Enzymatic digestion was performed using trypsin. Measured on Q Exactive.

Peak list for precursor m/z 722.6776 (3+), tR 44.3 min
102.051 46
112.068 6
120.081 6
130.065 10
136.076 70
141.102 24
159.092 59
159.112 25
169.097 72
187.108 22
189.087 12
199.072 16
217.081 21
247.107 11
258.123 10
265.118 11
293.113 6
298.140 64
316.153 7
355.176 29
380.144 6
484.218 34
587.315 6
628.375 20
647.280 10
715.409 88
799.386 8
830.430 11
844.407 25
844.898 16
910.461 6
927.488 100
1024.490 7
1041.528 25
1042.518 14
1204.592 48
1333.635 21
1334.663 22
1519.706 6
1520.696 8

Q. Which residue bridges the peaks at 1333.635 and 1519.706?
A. The match is tryptophan (W): gap 186.071, residue mass 186.079.

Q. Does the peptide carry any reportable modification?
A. No modification to report.

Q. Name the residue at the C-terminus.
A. Lysine, written K.

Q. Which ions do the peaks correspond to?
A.
* 136.076 = imm. Y
* 159.092 = imm. W
* 159.112 = a2
* 169.097 = b2-H2O
* 187.108 = b2
* 189.087 = int SE-CO
* 199.072 = int SE-H2O
* 217.081 = int SE
* 258.123 = int AW
* 265.118 = int EY-CO
* 293.113 = int EY
* 298.140 = b3-H2O
* 316.153 = b3
* 355.176 = int PAW
* 380.144 = int SEY
* 484.218 = int PAWE
* 628.375 = y5
* 647.280 = int PAWEY
* 715.409 = y6
* 830.430 = y7
* 844.407 = y14++
* 910.461 = y8-NH3
* 927.488 = y8
* 1041.528 = y9
* 1204.592 = y10
* 1333.635 = y11
* 1519.706 = y12
* 1520.696 = y12 13C

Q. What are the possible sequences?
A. VSEYPAWEYNPDSPIRDK
Confidence: secure, 99%
Alternative assignments: -

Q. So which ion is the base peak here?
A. The ion y8 gives the peak at m/z 927.488; it corresponds to the last 8 residues (PDSPIRDK), charge 1+.

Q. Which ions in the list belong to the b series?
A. b2 and b3.

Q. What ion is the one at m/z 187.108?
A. The peak at m/z 187.108 is assigned to b2, which represents the first 2 residues (VS), charge 1+.